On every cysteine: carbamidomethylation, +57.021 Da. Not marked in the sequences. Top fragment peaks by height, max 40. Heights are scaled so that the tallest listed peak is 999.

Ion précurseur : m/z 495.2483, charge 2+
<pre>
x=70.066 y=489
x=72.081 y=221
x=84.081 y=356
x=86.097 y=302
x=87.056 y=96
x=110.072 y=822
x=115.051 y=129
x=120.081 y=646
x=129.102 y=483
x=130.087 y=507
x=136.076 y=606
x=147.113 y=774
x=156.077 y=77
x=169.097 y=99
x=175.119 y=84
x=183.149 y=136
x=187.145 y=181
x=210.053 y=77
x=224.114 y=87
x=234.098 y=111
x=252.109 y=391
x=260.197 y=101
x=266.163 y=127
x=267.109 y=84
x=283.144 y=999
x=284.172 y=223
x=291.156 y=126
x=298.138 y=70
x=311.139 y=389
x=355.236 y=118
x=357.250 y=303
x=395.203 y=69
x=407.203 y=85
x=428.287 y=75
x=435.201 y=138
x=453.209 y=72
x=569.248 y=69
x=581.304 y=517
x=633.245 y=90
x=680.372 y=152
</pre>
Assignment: GGHM[+31.9898]FAPLK
Match probability: 90%
Alternatives: none found
Modifications: dioxidation on M4; Molecular formula: C44H68N12O12S; Calculated monoisotopic mass: 988.4800 Da; Intensity explained: 56%; Bond coverage: 6 of 8; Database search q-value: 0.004; Protein match: Large ribosomal subunit protein uL4 (rpl-4, O02056); Organism: Caenorhabditis elegans; Residues the ladder does not order: M4-F5
Peak annotations:
<pre>
x=70.066 y=489 immonium P
x=72.081 y=221 n/a
x=84.081 y=356 immonium K-NH3
x=86.097 y=302 immonium L/I
x=87.056 y=96 a2
x=110.072 y=822 immonium H
x=115.051 y=129 b2
x=120.081 y=646 immonium F
x=129.102 y=483 y1-H2O
x=130.087 y=507 y1-NH3
x=136.076 y=606 n/a
x=147.113 y=774 y1
x=156.077 y=77 n/a
x=169.097 y=99 internal AP
x=175.119 y=84 n/a
x=183.149 y=136 n/a
x=187.145 y=181 n/a
x=210.053 y=77 n/a
x=224.114 y=87 a3
x=234.098 y=111 b3-H2O
x=252.109 y=391 b3
x=260.197 y=101 y2
x=266.163 y=127 n/a
x=267.109 y=84 n/a
x=283.144 y=999 n/a
x=284.172 y=223 n/a
x=291.156 y=126 n/a
x=298.138 y=70 n/a
x=311.139 y=389 n/a
x=355.236 y=118 n/a
x=357.250 y=303 y3
x=395.203 y=69 n/a
x=407.203 y=85 n/a
x=428.287 y=75 y4
x=435.201 y=138 n/a
x=453.209 y=72 n/a
x=569.248 y=69 n/a
x=581.304 y=517 n/a
x=633.245 y=90 b6
x=680.372 y=152 n/a
</pre>

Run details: Species listed for the study: Caenorhabditis elegans and Homo sapiens. The enzyme used for digestion was trypsin. These are HCD spectra acquired on Q Exactive HF.